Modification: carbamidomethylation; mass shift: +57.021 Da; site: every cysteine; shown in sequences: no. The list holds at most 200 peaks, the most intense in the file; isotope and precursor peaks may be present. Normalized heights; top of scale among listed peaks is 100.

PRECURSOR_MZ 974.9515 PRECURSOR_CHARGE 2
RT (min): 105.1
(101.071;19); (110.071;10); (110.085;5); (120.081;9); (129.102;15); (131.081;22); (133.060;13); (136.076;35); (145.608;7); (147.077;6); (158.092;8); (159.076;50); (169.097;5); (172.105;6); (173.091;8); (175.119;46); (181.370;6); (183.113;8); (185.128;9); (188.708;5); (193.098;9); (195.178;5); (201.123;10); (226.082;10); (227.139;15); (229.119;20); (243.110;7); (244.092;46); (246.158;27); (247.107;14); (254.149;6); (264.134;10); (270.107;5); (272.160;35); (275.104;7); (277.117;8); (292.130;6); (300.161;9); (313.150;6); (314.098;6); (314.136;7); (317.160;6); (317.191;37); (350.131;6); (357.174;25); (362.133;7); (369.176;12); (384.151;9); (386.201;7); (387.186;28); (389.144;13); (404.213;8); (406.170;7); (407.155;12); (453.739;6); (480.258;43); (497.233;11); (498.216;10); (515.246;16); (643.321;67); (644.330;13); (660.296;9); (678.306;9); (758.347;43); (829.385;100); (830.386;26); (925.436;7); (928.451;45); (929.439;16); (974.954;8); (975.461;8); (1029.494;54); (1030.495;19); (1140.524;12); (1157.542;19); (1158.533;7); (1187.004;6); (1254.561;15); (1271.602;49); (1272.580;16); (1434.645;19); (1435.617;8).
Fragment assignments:
175.119	y1
246.158	y2
317.191	y3
480.258	y4
643.321	y5
758.347	y6
829.385	y7
928.451	y8
1029.494	y9
1157.542	y10
1271.602	y11
1434.645	y12
159.076	b2
272.160	b3
387.186	b4
515.246	b5
678.306	b6
158.092	y1-17
300.161	y3-17
1140.524	y10-17
1254.561	y11-17
254.149	b3-18
369.176	b4-18
497.233	b5-18
498.216	b5-17
660.296	b6-18
131.081	a2
974.954	prec^2
183.113	int. TV-18
185.128	int. AL
201.123	int. TV
229.119	int. LD
243.110	int. NQ
244.092	int. DQ
264.134	int. QY-28
292.130	int. QY
357.174	int. LDQ
406.170	int. QYN
407.155	int. DQY
101.071	immonium Q
136.076	immonium Y
644.330	y5+i
830.386	y7+i
975.461	prec^2+i
1030.495	y9+i
Hits:
  SALDQYNQTVADYYAAR, 99%
Chemical formula: C85H125N23O30 | Calculated monoisotopic mass: 1947.8963 Da | Mass error: -4.0 ppm | Share of listed intensity explained: 78% | Cleavages seen: 15 of 16 | Precursor neutral mass: 1947.888 Da

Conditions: Peptides were produced with trypsin as the protease. The fragmentation method was HCD, and the measurements were made on Q Exactive.